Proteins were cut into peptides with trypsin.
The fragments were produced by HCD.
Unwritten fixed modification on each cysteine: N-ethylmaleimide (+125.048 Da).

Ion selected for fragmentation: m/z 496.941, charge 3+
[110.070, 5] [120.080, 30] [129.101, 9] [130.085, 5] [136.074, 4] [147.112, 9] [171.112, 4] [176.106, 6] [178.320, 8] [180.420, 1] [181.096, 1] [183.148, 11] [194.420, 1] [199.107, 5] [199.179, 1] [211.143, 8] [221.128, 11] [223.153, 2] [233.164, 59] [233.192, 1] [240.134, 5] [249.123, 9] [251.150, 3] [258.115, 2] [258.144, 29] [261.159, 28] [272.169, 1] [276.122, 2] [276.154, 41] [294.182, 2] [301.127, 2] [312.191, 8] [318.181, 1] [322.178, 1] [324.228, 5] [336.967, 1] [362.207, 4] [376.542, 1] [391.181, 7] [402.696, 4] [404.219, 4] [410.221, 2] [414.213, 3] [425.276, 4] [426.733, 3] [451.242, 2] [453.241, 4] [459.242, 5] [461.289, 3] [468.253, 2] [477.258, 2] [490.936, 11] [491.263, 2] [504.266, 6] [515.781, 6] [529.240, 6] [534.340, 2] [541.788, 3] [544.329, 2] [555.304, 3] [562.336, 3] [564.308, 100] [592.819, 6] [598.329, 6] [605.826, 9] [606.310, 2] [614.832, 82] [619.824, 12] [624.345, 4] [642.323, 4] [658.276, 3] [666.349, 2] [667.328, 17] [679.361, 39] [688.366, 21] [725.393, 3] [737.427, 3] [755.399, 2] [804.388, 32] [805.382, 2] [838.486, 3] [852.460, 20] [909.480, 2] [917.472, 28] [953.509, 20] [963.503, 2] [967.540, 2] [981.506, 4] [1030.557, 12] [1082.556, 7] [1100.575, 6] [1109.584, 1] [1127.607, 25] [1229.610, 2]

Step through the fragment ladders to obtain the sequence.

Precursor neutral mass is 1487.801 Da (m/z 496.941, charge state 3+).

y ions: C-terminus first, starting mass water plus a proton (19.018):
y1 147.112: +128.094 = K
y2 276.154: +129.042 = E
y3 391.181: +115.027 = D
y4 504.266: +113.085 = L/I
y5 667.328: +163.062 = Y
y6 804.388: +137.060 = H
y7 917.472: +113.084 = L/I
y8 1030.557: +113.085 = L/I
y9 1127.607: +97.050 = P
Last y ion to whole peptide (MH+): 361.20 = an open gap

b ladder, read from the N-terminal end, beginning with a proton (1.007):
b2 261.159: +260.152 = a gap that fits F + L/I (order open)
b3 362.207: +101.048 = T

Reading, N- to C-terminus: (260.152 Da)TPLLHYLDEK (unresolved stretches are given as masses). Any L could be I.

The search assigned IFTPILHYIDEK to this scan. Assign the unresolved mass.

260.152 = IF (calculated 260.152)
Calculated mass 1487.802 Da; observed 1487.801 Da.

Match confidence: very strong
Matched peaks:
  110.07 immonium H
  120.08 immonium F
  129.10 y1-H2O
  130.09 y1-NH3
  136.07 immonium Y
  147.11 y1
  171.11 internal TP-CO
  181.10 internal TP-H2O
  183.15 internal PI-CO
  199.11 internal TP
  211.14 internal PI
  221.13 internal FT-CO
  223.15 internal LH-CO
  233.16 a2
  249.12 internal FT
  251.15 internal LH
  258.14 y2-H2O
  261.16 b2
  276.15 y2
  294.18 internal TPI-H2O
  301.13 internal HY
  312.19 internal TPI
  324.23 internal PIL
  362.21 b3
  376.54 y9^3+
  391.18 y3
  402.70 y6^2+
  410.22 y10^3+
  414.21 internal LHY
  425.28 internal TPIL
  459.24 y7^2+
  461.29 internal PILH
  490.94 prec-H2O^3+
  491.26 prec-NH3^3+
  504.27 y4
  515.78 y8^2+
  529.24 internal HYID
  555.30 y9-H2O^2+
  564.31 y9^2+
  598.33 b10-H2O^2+
  605.83 y10-H2O^2+
  614.83 y10^2+
  624.35 internal PILHY
  667.33 y5
  679.36 y11-H2O^2+
  688.37 y11^2+
  804.39 y6
  917.47 y7
  967.54 b8-H2O
  1030.56 y8
  1127.61 y9